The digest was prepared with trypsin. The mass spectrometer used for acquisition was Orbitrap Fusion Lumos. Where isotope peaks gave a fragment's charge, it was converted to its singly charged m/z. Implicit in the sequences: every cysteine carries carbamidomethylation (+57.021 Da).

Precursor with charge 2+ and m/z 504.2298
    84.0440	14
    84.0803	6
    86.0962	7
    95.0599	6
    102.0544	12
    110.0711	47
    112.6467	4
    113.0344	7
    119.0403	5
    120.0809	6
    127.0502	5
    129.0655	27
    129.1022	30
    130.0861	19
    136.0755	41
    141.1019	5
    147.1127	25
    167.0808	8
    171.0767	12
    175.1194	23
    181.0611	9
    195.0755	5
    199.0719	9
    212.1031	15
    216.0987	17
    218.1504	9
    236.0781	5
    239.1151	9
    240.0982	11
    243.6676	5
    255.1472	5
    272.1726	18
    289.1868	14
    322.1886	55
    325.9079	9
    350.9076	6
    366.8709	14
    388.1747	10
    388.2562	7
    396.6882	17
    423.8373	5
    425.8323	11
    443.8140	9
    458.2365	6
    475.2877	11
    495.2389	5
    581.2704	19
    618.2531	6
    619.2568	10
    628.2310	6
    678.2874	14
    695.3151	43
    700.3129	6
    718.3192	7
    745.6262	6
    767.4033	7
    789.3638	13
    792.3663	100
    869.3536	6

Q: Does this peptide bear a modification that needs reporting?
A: None to report.

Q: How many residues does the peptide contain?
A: 9 residues long.

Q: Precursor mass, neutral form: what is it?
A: It is 1006.445 Da, since (m/z − 1.00728) × 2 gives that value.

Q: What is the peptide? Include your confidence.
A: TNPNSGDFR, 99%

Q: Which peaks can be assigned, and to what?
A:
y7	792.3663
y2	322.1886
y6	695.3151
y1	175.1194
y5	581.2704
y7 2+	396.6882
b2	216.0987
y6-NH3	678.2874
y7-NH3 2+	388.1747
b2-NH3	199.0719
F immonium	120.0809
internal PNSGDF	618.2531

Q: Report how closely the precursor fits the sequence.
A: Compared with the calculated m/z (504.2307), the error amounts to -1.8 ppm.